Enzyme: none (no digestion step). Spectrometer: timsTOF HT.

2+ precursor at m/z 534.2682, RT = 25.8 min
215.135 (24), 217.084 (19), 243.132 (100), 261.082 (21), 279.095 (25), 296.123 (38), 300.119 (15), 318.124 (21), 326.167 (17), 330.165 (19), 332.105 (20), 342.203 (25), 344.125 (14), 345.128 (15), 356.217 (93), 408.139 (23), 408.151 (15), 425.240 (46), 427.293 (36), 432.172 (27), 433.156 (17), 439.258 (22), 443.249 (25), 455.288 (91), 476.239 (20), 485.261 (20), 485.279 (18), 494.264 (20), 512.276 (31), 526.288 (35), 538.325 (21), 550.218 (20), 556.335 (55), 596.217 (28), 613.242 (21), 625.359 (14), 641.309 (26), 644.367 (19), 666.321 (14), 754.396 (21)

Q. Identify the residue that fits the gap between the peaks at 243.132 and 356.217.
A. Observed 113.085, residue mass 113.084, matched to leucine or isoleucine (L/I).

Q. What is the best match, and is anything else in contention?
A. LEIVTSENY
Certainty: 0.99

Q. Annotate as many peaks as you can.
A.
215.135  a2+
243.132  b2+
279.095  y2-NH3+
296.123  y2+
342.203  int(EIV)
356.217  b3+
408.139  y3-NH3+
427.293  a4+
432.172  int(TSEN)
443.249  int(EIVT)
455.288  b4+
538.325  b5-H2O+
556.335  b5+
596.217  y5-NH3+
613.242  y5+
625.359  b6-H2O+
754.396  b7-H2O+

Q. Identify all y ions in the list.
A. y2 and y5.

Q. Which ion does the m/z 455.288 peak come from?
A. The m/z 455.288 peak is b4+, meaning the first 4 residues (LEIV), charge 1+.